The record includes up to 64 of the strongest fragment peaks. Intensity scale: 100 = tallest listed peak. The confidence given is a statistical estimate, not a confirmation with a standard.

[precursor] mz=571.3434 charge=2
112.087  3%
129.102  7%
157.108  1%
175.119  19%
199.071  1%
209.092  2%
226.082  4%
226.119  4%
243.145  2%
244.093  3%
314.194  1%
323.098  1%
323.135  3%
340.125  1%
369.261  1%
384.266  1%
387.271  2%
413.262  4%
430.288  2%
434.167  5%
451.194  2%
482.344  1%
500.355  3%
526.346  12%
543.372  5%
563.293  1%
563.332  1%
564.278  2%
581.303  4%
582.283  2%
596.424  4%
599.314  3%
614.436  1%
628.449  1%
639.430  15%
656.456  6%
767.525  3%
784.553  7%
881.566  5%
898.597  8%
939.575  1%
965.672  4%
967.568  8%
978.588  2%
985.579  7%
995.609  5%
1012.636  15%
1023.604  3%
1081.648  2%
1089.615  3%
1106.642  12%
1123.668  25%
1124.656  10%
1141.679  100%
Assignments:
1141.679,parent
175.119,y1
1012.636,y8
639.430,y5-NH3
526.346,y4-NH3
967.568,b8
898.597,y7
784.553,y6
656.456,y5
881.566,y7-NH3
995.609,y8-NH3
543.372,y4
413.262,y3-NH3
581.303,b5-H2O
226.082,b2-H2O
767.525,y6-NH3
244.093,b2
599.314,b5
112.087,immonium R-NH3
582.283,b5-NH3
430.288,y3
482.344,internal LIVR
314.194,y2-NH3
157.108,y1-H2O
384.266,y6-NH3²⁺
369.261,internal IVR
939.575,a8
340.125,b3-H2O
Candidate sequences:
1. ENNKLIVRR (prob. 99%)
Molecular formula: C48H88N18O14
Theoretical neutral mass: 1140.6727 Da
Precursor error: -0.4 ppm
Bond coverage: 7 of 8
Protein: Coagulation factor XIII A chain (F13A1, P00488)
Location: 71-79
Taxon: Homo sapiens

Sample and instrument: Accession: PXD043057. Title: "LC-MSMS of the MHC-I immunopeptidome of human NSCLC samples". The analysed material came from Homo sapiens. Data were acquired on peptides that had not been treated with a protease. Mass spectrometer: orbitrap.